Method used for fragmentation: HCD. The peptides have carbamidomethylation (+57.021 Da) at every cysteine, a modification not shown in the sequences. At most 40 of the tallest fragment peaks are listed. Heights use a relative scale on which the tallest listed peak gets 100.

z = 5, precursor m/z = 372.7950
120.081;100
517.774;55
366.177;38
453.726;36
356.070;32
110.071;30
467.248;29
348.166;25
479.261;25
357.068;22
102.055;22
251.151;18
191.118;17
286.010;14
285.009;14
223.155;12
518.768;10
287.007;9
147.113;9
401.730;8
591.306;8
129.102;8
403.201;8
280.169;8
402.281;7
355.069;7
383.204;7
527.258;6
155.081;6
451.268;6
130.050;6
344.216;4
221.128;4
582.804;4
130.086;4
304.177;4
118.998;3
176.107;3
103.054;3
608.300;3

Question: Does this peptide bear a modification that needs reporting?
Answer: No.

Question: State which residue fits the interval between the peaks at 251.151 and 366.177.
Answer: The spacing comes out at 115.026. That corresponds to aspartate (D), residue mass 115.027.

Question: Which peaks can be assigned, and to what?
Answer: 147.113 (y1 +K) | 402.281 (y3 +VR) | 344.216 (y5(2+) +RE) | 401.730 (y6(2+) +D) | 467.248 (y7(2+) +M) | 517.774 (y8(2+) +T) | 591.306 (y9(2+) +F) | 251.151 (b2 +HL) | 366.177 (b3 +D) | 479.261 (b4 +I) | 608.300 (b5 +E) | 129.102 (y1-H2O) | 130.086 (y1-NH3) | 348.166 (b3-H2O) | 223.155 (a2) | 451.268 (a4) | 102.055 (E immonium) | 110.071 (H immonium) | 120.081 (F immonium)

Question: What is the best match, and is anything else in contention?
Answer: HLDIEAFTMDREVRK
How sure: very strong